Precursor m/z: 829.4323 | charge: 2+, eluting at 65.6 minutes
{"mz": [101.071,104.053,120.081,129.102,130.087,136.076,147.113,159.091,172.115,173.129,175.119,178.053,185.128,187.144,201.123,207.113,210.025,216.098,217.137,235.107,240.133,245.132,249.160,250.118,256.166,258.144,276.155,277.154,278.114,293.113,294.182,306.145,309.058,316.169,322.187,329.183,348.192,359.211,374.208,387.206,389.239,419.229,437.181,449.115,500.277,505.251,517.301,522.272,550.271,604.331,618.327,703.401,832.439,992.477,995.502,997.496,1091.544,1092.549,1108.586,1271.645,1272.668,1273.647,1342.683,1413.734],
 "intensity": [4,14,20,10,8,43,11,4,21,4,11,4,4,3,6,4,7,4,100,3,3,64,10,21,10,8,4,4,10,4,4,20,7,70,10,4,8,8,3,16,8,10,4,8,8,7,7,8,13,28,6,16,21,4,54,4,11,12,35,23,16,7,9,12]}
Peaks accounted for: 147.113 [y1 +K], 276.155 [y2 +E], 389.239 [y3 +L], 517.301 [y4 +Q], 604.331 [y5 +S], 703.401 [y6 +V], 832.439 [y7 +E], 995.502 [y8 +Y], 1108.586 [y9 +L], 1271.645 [y10 +Y], 1342.683 [y11 +A], 1413.734 [y12 +A], 245.132 [b2 +ML], 316.169 [b3 +A], 387.206 [b4 +A], 550.271 [b5 +Y], 129.102 [y1-H2O], 130.087 [y1-NH3], 258.144 [y2-H2O], 500.277 [y4-NH3], 217.137 [a2], 359.211 [a4], 522.272 [a5], 185.128 [internal-LA], 207.113 [internal-AY-CO], 216.098 [internal-SQ], 235.107 [internal-AY], 249.160 [internal-YL-CO], 256.166 [internal-LAA], 277.154 [internal-YL], 293.113 [internal-YE], 306.145 [internal-AAY], 329.183 [internal-SQL], 348.192 [internal-AYL], 419.229 [internal-LAAY], 101.071 [Imm-Q], 104.053 [Imm-M], 136.076 [Imm-Y]
Putative peptide: MLAAYLYEVSQLEK [0.99]
Error: +4.1 ppm
Matched intensity: 76%
Bonds covered: 12 of 13
Protein's organism: Felis catus
Precursor neutral mass: 1656.850 Da

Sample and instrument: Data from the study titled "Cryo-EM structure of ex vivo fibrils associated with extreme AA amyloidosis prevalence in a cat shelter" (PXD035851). The sample was taken from Felis catus. AA amyloid fibrils were extracted post-mortem from the kidney of a domestic short hair cat that died of renal failure in a shelter with high AA amyloidosis prevalence. The fibril extract was analysed by cryo-EM for structure and by LC-MS/MS to identify the fibril protein (serum amyloid A). There is a single proteomics run and no comparison groups. The sample: strain: domestic short hair; material: kidney; health: AA amyloidosis with renal failure; setting: animal shelter. Proteolytic enzyme: trypsin. Mass spectrometer Q Exactive, fragmentation HCD.